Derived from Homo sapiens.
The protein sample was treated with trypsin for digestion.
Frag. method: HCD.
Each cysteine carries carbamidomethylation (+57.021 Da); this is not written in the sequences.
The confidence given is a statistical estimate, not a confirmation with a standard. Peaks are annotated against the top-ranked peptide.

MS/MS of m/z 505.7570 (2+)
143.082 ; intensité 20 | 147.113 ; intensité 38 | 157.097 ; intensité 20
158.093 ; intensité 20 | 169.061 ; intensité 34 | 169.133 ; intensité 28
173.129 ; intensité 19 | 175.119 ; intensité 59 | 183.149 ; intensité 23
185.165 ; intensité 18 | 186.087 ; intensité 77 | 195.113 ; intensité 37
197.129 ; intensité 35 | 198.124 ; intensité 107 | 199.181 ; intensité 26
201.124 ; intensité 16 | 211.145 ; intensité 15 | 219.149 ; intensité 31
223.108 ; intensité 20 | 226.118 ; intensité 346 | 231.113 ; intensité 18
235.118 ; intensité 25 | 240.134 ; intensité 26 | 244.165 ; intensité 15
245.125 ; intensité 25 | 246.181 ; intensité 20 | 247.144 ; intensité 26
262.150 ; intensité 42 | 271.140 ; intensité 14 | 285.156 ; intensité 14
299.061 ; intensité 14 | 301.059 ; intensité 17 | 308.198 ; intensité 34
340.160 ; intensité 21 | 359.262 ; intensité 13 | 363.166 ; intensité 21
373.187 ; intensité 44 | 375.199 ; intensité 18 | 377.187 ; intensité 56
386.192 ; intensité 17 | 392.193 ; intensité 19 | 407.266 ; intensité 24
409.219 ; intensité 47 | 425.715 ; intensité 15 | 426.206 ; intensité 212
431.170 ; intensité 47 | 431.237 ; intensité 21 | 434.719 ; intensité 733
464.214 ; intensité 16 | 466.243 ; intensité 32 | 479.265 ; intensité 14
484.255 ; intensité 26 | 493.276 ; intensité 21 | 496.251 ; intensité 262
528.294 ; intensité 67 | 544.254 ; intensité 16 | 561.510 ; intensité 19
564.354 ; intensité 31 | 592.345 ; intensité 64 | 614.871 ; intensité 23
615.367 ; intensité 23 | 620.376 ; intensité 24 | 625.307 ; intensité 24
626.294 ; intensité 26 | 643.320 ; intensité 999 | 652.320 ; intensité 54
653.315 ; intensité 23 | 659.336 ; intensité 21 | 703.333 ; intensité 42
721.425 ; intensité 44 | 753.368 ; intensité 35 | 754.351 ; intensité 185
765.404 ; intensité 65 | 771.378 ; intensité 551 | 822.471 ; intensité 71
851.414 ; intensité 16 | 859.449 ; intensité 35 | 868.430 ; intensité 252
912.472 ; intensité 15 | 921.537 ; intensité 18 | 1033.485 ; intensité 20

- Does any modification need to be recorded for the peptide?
  Yes, it carries carbamylation on the N-terminus.

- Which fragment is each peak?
  143.082,b_1
158.093,y_1-NH3
175.119,y_1
198.124,int PQ-CO
226.118,int PQ
240.134,b_2
245.125,y_2-NH3
262.150,y_2
363.166,int QFS
373.187,int PQF
377.187,y_6-H2O 2+
386.192,y_6 2+
392.193,y_3-NH3
409.219,y_3
425.715,y_7-H2O 2+
426.206,y_7-NH3 2+
434.719,y_7 2+
496.251,y_4
625.307,y_5-H2O
626.294,y_5-NH3
643.320,y_5
753.368,y_6-H2O
754.351,y_6-NH3
771.378,y_6
868.430,y_7

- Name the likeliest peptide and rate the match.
  #1 [Carbamyl]-VPQFSFSR (confidence 99%)

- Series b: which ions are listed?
  b1 and b2.

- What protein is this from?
  Multifunctional protein CAD (CAD, P27708), residues 1263 to 1270.